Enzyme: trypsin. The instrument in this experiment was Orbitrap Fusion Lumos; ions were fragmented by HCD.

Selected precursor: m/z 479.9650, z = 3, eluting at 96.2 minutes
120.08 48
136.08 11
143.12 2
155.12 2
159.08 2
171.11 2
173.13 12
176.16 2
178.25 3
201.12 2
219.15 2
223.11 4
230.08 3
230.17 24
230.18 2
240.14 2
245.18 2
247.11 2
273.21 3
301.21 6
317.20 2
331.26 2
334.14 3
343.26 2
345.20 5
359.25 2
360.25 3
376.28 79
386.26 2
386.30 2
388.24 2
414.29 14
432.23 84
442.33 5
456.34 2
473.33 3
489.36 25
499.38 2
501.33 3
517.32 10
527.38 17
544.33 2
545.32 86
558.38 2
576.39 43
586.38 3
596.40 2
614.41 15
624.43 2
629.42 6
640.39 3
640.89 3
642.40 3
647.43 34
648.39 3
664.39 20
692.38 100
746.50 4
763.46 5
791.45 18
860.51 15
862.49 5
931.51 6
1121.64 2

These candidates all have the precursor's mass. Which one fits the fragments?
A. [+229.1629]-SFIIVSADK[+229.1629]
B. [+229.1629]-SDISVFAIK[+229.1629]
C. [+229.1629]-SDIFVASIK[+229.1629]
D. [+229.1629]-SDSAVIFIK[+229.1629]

[+229.1629]-SDIFVASIK[+229.1629] (C).

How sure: very strong, 99%
Explained peaks: 376.28 (y1), 489.36 (y2), 245.18 (y2(2+)), 576.39 (y3), 647.43 (y4), 746.50 (y5), 317.20 (b1), 432.23 (b2), 545.32 (b3), 692.38 (b4), 791.45 (b5), 862.49 (b6), 359.25 (y1-17), 558.38 (y3-18), 629.42 (y4-18), 931.51 (b7-18), 517.32 (a3), 664.39 (a4), 763.46 (a5), 143.12 (VA-28 internal), 159.08 (AS internal), 171.11 (VA internal), 173.13 (SI-28 internal), 201.12 (SI internal), 120.08 (immonium F), 230.17 (whole tag)